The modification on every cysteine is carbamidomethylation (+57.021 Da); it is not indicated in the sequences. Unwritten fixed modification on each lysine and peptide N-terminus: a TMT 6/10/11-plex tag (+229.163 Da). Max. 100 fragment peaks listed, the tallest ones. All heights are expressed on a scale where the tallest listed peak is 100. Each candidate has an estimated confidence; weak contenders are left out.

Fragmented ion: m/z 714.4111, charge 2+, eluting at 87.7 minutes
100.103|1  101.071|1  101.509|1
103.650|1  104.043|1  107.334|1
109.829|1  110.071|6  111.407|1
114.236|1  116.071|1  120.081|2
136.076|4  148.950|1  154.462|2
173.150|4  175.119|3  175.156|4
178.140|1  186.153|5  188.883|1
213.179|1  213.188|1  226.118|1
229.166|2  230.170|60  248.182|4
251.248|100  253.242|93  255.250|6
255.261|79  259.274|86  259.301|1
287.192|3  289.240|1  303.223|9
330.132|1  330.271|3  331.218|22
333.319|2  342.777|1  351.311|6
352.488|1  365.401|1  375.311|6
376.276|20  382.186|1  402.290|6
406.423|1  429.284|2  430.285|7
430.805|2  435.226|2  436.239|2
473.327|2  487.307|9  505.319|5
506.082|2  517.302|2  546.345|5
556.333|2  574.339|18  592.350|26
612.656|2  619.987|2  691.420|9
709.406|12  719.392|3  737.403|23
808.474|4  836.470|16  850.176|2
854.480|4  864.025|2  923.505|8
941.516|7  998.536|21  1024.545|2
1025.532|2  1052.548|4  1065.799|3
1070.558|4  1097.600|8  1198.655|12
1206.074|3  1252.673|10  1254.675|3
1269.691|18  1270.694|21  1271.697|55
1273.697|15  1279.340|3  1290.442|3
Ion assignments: 376.276: y(1) | 505.319: y(2) | 592.350: y(3) | 691.420: y(4) | 854.480: y(5) | 941.516: y(6) | 998.536: y(7) | 1097.600: y(8) | 331.218: b(1) | 430.285: b(2) | 487.307: b(3) | 574.339: b(4) | 737.403: b(5) | 836.470: b(6) | 923.505: b(7) | 1052.548: b(8) | 556.333: b(4)-H2O | 719.392: b(5)-H2O | 303.223: a(1) | 402.290: a(2) | 546.345: a(4) | 709.406: a(5) | 808.474: a(6) | 1024.545: a(8) | 136.076: imm Y | 230.170: intact tag
Putative peptide: TVGSYVSEK [near certain]
Mods: only the fixed ones
Matched intensity: 34%
Bonds covered: 8 of 8
Protein: DUF4476 domain-containing protein (MGAL_10B066560, A0A8B6H7A5)
Protein positions: 131-139
Measured neutral mass: 1426.808 Da

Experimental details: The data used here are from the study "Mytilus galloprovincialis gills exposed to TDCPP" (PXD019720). The sample analysed here came from Mytilus galloprovincialis. Conditions of this sample: run type: fraction series; material: gills; mixed conditions: control, solvent control (acetone) and TDCPP 10 µg/L at 7 and 28 days; extract: high pH reversed-phase peptide fraction; fraction: fraction 4. The digesting enzyme was trypsin. The instrument was LTQ Orbitrap Elite.